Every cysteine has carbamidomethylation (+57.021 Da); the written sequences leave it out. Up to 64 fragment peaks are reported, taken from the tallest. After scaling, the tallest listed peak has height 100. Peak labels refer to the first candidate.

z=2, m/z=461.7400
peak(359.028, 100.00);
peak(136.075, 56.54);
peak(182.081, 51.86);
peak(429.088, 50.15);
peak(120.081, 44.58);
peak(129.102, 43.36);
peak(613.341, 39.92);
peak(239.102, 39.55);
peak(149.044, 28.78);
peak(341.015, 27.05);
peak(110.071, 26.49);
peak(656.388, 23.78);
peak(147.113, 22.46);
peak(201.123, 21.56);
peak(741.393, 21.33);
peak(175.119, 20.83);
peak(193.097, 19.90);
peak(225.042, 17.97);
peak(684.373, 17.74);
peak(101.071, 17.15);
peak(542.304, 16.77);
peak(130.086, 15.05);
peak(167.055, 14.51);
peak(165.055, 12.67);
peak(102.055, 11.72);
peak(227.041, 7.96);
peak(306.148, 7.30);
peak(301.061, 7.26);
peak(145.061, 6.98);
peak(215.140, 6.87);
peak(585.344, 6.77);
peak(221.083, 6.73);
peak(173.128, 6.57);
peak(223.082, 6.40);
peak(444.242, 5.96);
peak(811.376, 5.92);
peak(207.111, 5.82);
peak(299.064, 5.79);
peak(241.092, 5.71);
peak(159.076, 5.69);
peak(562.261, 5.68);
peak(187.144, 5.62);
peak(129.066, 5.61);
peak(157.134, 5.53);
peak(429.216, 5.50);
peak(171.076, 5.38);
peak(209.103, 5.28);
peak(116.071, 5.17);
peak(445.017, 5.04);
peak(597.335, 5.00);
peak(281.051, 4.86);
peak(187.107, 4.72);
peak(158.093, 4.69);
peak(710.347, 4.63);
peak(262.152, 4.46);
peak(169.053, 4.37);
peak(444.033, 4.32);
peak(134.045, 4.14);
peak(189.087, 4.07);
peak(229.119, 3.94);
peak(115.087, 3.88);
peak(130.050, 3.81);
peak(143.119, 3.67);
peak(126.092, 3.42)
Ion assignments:
ion	m/z
y1 +Y	182.081
y2 +G	239.102
b4	429.216
b5 +L	542.304
b6 +A	613.341
b7 +A	684.373
b8 +G	741.393
a6	585.344
imm(Y)	136.075
Sequences that fit:
1. RNTGLAAGY | 99%
Elemental formula: C39H63N13O13
Theoretical neutral mass: 921.4668 Da
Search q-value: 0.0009
Residues whose order the peaks leave open: R1-G4

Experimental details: Proteins were proteolysed with trypsin. Instrument: Q Exactive HF (fragmentation by HCD).